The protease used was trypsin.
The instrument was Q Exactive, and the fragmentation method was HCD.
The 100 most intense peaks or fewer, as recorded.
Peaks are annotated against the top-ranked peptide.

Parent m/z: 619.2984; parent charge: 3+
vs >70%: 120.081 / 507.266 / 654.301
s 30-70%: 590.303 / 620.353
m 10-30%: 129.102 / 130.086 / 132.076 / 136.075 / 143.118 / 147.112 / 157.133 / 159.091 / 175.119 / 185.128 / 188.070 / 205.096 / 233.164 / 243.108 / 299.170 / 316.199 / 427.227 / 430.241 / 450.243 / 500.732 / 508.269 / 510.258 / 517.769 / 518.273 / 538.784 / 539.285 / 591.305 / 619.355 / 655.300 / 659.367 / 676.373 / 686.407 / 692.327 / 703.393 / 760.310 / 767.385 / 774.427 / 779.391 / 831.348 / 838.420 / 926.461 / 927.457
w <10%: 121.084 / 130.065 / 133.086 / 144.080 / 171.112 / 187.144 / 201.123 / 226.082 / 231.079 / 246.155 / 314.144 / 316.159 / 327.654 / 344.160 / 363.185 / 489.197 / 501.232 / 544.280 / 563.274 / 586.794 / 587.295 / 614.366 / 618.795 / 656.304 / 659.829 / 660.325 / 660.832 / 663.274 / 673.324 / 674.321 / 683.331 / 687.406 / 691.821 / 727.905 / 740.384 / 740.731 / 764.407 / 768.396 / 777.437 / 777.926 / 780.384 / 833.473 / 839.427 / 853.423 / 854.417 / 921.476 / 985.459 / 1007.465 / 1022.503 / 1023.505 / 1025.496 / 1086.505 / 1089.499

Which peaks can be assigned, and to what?
imm(F) (120.081), imm(F) isotope (121.084), imm(W) (159.091), y1+ (175.119), y2+ (246.155), y6++ (327.654), y4+ (450.243), y5+ (507.266), y5+ isotope (508.269), y6-CH4SO+ (590.303), y6-CH4SO+ isotope (591.305), y6+ (654.301), y6+ isotope (655.300), y6+ 2nd isotope (656.304), y7+ (767.385), y8-CH4SO+ (774.427), y8+ (838.420), y8+ isotope (839.427), b7-H2O+ (853.423), y9+ (985.459), y10-CH4SO+ (1022.503), y10-CH4SO+ isotope (1023.505), b9-CH4SO+ (1025.496), y10+ (1086.505), b9+ (1089.499)

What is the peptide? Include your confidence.
LNDQWLTM(+15.99)ALM(+15.99)GGFAR [confident]